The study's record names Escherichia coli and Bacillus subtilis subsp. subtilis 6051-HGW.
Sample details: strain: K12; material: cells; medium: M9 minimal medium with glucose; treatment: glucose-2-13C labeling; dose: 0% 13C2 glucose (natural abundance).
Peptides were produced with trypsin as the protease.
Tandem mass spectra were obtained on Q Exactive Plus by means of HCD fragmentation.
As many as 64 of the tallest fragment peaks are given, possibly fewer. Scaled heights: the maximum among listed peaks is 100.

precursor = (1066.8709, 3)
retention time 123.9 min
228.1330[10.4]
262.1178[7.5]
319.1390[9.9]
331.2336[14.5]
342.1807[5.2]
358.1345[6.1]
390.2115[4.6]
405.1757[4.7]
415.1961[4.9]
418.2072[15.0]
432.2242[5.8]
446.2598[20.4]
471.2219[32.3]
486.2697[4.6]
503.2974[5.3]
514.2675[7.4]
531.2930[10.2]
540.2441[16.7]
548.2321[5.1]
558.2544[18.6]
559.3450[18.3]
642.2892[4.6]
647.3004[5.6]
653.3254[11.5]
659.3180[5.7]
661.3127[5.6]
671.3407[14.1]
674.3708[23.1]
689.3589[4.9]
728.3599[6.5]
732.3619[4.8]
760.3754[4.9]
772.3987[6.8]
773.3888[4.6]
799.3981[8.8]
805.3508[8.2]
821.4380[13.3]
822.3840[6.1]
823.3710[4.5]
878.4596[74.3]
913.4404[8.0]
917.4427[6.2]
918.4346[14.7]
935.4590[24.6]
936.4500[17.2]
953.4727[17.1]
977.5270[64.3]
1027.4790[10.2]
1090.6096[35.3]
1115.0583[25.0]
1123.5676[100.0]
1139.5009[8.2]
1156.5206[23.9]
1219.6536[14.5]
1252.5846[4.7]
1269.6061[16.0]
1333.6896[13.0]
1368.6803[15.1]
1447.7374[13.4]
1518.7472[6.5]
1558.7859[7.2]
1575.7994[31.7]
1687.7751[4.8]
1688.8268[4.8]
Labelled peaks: y3 at 331.2336; y4 at 446.2598; y5 at 559.3450; y6 at 674.3708; y7 at 821.4380; y8 at 878.4596; y9 at 977.5270; y10 at 1090.6096; y11 at 1219.6536; y12 at 1333.6896; y13 at 1447.7374; y15 at 1575.7994; y21^2 at 1123.5676; b2 at 228.1330; b4 at 432.2242; b5 at 531.2930; b7 at 689.3589; b9 at 953.4727; y21-NH3^2 at 1115.0583; b4-NH3 at 415.1961; b5-NH3 at 514.2675; b8-H2O at 772.3987; b8-NH3 at 773.3888; b9-H2O at 935.4590; b9-NH3 at 936.4500; a5 at 503.2974; internal NF at 262.1178; internal NFG at 319.1390; internal PPF at 342.1807; internal NNE at 358.1345; internal NFGV at 418.2072; internal PPFE at 471.2219; internal PPFES at 558.2544; internal PPFESI at 671.3407
Match: INFGVSATYPPFESIGANNEIVGFDIDLAK
Posterior probability: 99%
Modifications: none | Formula: C147H220N34O46 | Calculated monoisotopic mass: 3197.5921 Da | Cleavages seen: 17 of 29 | From protein: ABC transporter arginine-binding protein 1 (artJ, P30860) | Neutral mass: 3197.591 Da | Residues the ladder does not order: I1-N2, F3-G4, S6-A7, T8-Y9, P10-I15, G16-A17, L28-K30